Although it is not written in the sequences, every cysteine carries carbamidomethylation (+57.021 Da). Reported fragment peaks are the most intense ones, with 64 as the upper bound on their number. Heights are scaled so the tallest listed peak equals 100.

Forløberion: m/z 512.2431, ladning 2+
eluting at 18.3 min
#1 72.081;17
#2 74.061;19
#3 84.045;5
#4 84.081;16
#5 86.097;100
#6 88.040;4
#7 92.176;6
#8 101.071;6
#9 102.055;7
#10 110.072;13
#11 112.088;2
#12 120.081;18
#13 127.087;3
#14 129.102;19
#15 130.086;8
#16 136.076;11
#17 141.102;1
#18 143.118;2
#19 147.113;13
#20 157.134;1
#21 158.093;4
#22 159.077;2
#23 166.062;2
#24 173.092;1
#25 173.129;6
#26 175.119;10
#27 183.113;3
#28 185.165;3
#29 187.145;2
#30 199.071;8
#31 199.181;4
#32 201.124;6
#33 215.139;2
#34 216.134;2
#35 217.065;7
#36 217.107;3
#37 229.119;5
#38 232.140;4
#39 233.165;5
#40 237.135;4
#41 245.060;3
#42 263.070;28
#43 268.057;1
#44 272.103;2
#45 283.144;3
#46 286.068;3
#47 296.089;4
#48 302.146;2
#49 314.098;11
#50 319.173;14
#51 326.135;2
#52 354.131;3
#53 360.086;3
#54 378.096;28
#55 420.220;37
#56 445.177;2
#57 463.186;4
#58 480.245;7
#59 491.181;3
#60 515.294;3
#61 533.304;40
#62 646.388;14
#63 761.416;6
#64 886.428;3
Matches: {"M(ox)DDILTSGR": "very high"}
Modified residues: oxidation on M1
Error: +1.4 ppm
Intensity explained: 63%
Cleavages seen: 7 of 8
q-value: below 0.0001
Taxon: Aliivibrio salmonicida
Precursor neutral mass: 1022.472 Da
Order taken from the database: M1-D2
Peaks accounted for: 86.097 -> imm. L/I | 533.304 -> y_5 | 420.220 -> y_4 | 378.096 -> b_3 | 263.070 -> b_2 | 74.061 -> imm. T | 646.388 -> y_6 | 319.173 -> y_3 | 314.098 -> b_3-CH4SO | 175.119 -> y_1 | 199.071 -> b_2-CH4SO | 480.245 -> precursor-CH4SO(2+) | 201.124 -> DI-CO internal | 761.416 -> y_7 | 229.119 -> DI internal | 158.093 -> y_1-NH3 | 232.140 -> y_2 | 463.186 -> a_4 | 88.040 -> imm. D | 491.181 -> b_4 | 245.060 -> b_2-H2O | 360.086 -> b_3-H2O | 515.294 -> y_5-H2O | 302.146 -> y_3-NH3 | 215.139 -> LT internal | 112.088 -> imm. R-NH3 | 187.145 -> LT-CO internal

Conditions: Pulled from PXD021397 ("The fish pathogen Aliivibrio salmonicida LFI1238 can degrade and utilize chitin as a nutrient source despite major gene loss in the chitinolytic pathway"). Sample organism: Aliivibrio salmonicida LFI1238. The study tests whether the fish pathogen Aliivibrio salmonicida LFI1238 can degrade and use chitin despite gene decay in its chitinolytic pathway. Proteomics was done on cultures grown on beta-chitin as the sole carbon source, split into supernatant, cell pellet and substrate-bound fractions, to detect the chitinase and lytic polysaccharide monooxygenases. Recorded for this sample: strain: LFI1238; medium: minimal medium with 1% beta-chitin as sole carbon source; time: mid-exponential phase. Enzyme used for proteolysis: trypsin. Instrument: Q Exactive, HCD.